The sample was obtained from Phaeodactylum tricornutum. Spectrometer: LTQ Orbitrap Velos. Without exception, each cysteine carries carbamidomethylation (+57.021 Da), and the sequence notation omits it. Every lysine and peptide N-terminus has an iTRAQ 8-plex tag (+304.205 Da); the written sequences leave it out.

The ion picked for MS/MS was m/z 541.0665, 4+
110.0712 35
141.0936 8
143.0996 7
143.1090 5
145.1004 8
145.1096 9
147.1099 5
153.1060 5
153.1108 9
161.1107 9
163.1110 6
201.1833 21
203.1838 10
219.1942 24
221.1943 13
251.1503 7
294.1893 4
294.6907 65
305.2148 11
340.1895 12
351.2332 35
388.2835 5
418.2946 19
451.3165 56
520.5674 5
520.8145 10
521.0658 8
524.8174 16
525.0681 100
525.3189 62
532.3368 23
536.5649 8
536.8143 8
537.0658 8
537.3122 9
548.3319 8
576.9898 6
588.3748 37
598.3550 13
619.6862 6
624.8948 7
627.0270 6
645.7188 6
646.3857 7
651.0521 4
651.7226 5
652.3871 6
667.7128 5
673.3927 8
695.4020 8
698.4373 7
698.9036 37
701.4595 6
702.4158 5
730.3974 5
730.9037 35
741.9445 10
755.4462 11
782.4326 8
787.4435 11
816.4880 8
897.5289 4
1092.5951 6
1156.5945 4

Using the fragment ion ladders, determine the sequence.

Taking the precursor at m/z 541.0665 with its charge of 4+, we get a neutral mass of 2160.237 Da.

y ladder (C-terminus first), start = water + proton (19.018):
y1 451.3165: +432.2987 = K(+304.21)
y2 588.3748: +137.0583 = H
y3 701.4595: +113.0847 = L/I
y4 816.4880: +115.0285 = D
From the last y ion to the intact peptide (MH+): 1344.76 = a gap, left open

b ions: N-terminus first, starting mass one proton (1.007):
b1 418.2946: +417.2873 = L/I with the terminal +304.21
b2 532.3368: +114.0422 = N

From b 532.3368, y 816.4880 and the neutral mass: 813.43 = a gap, left open

So far the sequence reads LN[813.43 Da]DLHK, with masses in place of the unread parts. Each L may be isoleucine.

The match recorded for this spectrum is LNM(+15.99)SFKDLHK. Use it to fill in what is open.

813.43 Da is M(+15.99)SFK(+304.21), whose residues add up to 813.436.
Peptide mass: 2160.249 Da (calculated).

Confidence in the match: 99%
Explained peaks: 110.0712 -> Imm-H, 251.1503 -> internal LH, 294.6907 -> y_2(2+), 305.2148 -> whole tag, 351.2332 -> y_3(2+), 418.2946 -> b_1, 451.3165 -> y_1, 525.0681 -> precursor-CH4SO(4+), 525.3189 -> precursor-CH4SO(4+) iso1, 532.3368 -> b_2, 536.5649 -> precursor-H2O(4+), 536.8143 -> precursor-NH3(4+), 537.0658 -> precursor-NH3(4+) iso1, 537.3122 -> precursor-NH3(4+) iso2, 548.3319 -> internal KD, 588.3748 -> y_2, 624.8948 -> y_5(2+), 673.3927 -> b_6(2+), 695.4020 -> internal FKD, 701.4595 -> y_3, 702.4158 -> b_4-CH4SO, 730.9037 -> b_7(2+), 741.9445 -> y_7(2+), 782.4326 -> internal SFKD, 787.4435 -> b_8(2+), 816.4880 -> y_4